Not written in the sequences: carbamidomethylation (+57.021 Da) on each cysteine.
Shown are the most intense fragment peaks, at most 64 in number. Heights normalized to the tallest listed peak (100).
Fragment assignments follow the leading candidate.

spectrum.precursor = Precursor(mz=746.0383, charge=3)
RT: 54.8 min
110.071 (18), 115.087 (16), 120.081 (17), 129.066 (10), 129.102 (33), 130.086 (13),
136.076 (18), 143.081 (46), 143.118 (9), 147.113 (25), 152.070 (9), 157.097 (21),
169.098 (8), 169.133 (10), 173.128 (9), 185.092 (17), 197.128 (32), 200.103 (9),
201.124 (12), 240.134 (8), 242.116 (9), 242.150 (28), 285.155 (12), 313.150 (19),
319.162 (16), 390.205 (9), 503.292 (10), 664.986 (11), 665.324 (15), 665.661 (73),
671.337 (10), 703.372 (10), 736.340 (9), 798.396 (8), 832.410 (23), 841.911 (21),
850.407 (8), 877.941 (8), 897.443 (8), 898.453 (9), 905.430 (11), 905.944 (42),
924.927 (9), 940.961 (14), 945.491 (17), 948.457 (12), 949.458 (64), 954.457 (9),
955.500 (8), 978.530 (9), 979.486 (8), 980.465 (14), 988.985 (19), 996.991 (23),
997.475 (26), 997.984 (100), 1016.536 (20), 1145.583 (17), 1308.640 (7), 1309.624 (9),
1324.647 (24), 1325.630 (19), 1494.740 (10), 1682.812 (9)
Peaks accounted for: no assignments
Proposed peptide: not identified

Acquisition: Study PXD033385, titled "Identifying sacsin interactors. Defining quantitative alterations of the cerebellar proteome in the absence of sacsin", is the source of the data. Species listed for the study: Homo sapiens and Mus musculus. Sample conditions: strain: C57BL/6; material: cerebellum; genotype: Sacs knockout; extract: whole tissue lysate (8 M urea); method: Orbitrap Exploris 480. Proteins were cut into peptides with trypsin. The spectra were recorded with HCD fragmentation.